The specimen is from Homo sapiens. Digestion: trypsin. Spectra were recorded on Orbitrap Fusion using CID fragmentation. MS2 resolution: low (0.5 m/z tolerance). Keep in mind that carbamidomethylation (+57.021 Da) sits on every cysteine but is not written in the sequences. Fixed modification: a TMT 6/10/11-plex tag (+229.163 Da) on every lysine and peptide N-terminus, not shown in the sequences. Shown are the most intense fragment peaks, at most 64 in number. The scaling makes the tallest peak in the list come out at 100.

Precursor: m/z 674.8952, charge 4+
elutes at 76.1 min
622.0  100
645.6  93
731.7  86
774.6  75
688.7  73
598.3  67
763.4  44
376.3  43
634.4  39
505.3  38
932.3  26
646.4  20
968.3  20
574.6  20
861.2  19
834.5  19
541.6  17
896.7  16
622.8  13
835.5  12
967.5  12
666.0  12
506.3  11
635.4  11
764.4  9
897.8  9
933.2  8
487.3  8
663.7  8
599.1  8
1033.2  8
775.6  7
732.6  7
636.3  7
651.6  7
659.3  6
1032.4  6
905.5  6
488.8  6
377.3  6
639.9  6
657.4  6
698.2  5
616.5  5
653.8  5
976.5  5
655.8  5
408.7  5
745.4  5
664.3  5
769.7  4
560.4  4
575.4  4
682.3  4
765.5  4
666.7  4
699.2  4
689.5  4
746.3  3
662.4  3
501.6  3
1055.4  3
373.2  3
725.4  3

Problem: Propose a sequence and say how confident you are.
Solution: KPKEPQPEVAAAEEEK [99%]

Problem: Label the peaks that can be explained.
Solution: 622.0 b11 3+, 645.6 b12 3+, 731.7 b14 3+, 774.6 b15 3+, 688.7 b13 3+, 598.3 b10 3+, 763.4 y4, 376.3 y1, 634.4 y3, 505.3 y2, 932.3 b11 2+, 574.6 b9 3+, 861.2 b9 2+, 834.5 y5, 541.6 b8 3+, 896.7 b10 2+, 835.5 y5 isotope, 967.5 b12 2+, 506.3 y2 isotope, 635.4 y3 isotope, 764.4 y4 isotope, 487.3 y2-H2O, 905.5 y6, 377.3 y1 isotope, 976.5 y7, 745.4 y4-H2O

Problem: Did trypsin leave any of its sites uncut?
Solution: Count: 1. Location: after K3.